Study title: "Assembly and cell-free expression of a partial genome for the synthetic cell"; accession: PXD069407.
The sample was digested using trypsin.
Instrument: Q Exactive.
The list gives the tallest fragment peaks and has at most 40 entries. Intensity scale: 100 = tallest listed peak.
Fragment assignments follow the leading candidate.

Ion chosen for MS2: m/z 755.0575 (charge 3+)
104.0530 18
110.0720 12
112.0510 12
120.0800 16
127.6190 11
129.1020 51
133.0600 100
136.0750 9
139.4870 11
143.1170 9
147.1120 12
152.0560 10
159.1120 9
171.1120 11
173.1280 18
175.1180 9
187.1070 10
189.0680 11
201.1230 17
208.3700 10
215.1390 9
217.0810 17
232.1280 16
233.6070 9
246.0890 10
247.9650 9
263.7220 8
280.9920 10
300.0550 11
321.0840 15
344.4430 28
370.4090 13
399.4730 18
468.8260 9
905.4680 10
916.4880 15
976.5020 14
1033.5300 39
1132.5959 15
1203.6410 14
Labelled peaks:
133.06 → y1
232.13 → y2
905.47 → b9
976.50 → b10
1033.53 → b11
1132.60 → b12
1203.64 → b13
104.05 → imm(M)
Match: KVSISTTMGAGVAVDQAGLSASVN
Assignment confidence: fairly confident, 90%
Formula: C94H163N27O35S
Precursor mass error: -0.8 ppm
Matched intensity: 34%
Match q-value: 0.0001